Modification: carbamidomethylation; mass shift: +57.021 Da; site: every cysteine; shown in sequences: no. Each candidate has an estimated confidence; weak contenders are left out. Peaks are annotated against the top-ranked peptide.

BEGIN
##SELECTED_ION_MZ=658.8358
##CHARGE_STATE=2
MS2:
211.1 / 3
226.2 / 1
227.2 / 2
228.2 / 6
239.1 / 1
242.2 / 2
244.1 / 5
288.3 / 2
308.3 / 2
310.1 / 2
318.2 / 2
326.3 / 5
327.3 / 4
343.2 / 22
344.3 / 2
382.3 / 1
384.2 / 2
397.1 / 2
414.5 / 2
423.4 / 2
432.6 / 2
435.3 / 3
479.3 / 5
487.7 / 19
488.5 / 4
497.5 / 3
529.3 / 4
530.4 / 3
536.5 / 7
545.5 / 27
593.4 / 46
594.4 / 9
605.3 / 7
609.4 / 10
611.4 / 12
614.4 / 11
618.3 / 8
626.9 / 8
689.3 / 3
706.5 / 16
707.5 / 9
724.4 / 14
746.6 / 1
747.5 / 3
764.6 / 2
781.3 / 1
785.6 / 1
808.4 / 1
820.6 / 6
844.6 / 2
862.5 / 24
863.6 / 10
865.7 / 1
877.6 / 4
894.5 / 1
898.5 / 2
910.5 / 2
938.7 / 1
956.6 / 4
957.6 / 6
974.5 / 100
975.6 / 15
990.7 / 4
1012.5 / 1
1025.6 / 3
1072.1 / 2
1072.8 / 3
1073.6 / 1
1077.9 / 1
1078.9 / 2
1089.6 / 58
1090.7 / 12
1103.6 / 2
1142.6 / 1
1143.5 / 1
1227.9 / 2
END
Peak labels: 211.1: b2-17, 228.2: b2, 288.3: y2, 326.3: b3-17, 343.2: b3, 435.3: y3, 479.3: b5-18, 487.7: y9^2+, 536.5: y4, 545.5: y10^2+, 593.4: y5, 609.4: y11^2+, 611.4: b6, 706.5: y6, 707.5: y6 isotope, 724.4: b7, 820.6: y7, 877.6: y8, 956.6: y9-18, 957.6: y9-17, 974.5: y9, 975.6: y9 isotope, 1089.6: y10, 1090.7: y10 isotope
Plausible peptides:
* VQDPGNLGTM(ox)IR | 99%
PTMs: oxidation on M10; Molecular formula: C54H93N17O19S; Theoretical neutral mass: 1315.6554 Da; Explained intensity: 71%; Bond coverage: 10 of 11; Neutral mass: 1315.657 Da; Residues the ladder does not order: I11-R12

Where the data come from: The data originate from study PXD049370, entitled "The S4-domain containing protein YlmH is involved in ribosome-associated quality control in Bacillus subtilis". The sample was obtained from Bacillus subtilis subsp. subtilis str. 168. Conditions of this sample: strain: 168; material: cells; medium: LB; extract: anti-FLAG affinity pull-down, in-gel tryptic digest. Proteins were cut into peptides with trypsin. Data were collected on Q Exactive Plus. Fragment masses are of low resolution, good to about 0.5 m/z.